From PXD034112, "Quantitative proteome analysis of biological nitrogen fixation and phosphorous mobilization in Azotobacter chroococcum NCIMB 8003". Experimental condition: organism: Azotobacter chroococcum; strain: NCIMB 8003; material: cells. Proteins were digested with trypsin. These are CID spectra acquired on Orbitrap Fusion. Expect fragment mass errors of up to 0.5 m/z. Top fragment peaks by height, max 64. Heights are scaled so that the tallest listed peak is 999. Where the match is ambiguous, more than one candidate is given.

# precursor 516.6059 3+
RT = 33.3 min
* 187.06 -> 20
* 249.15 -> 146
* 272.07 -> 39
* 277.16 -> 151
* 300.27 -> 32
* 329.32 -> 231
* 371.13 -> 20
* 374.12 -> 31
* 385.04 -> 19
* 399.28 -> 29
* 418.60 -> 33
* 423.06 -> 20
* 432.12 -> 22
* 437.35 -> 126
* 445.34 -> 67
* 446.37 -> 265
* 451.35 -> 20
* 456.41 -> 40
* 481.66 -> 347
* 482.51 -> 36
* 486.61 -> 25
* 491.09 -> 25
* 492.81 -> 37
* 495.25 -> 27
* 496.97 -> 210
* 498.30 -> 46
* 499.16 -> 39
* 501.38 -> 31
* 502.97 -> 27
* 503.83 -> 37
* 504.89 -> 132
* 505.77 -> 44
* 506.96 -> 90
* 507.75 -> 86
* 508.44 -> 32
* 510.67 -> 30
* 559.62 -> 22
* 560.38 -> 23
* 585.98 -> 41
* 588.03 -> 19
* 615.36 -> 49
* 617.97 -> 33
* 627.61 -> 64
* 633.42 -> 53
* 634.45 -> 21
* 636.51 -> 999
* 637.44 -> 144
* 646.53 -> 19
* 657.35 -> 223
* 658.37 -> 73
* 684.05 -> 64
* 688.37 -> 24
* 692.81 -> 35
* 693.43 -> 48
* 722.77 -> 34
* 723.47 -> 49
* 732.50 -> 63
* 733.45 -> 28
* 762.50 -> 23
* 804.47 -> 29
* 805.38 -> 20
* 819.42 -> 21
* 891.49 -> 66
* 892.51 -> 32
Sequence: YLTERVEPDAAQR
Conf.: 0.99
PTMs: none
Error: +14.1 ppm
Explained intensity: 50%
Order not fixed by the main ion series: Y1-L2, E4-V6, A10-R13
Peak assignments:
a2: 249.15
b2: 277.16
y6++: 329.32
b7-H2O++: 437.35
y4: 445.34
b7++: 446.37
y5: 560.38
y10++: 585.98
y11++: 636.51
y6: 657.35
y6 isotope: 658.37
b6: 762.50
b7: 891.49
b7 isotope: 892.51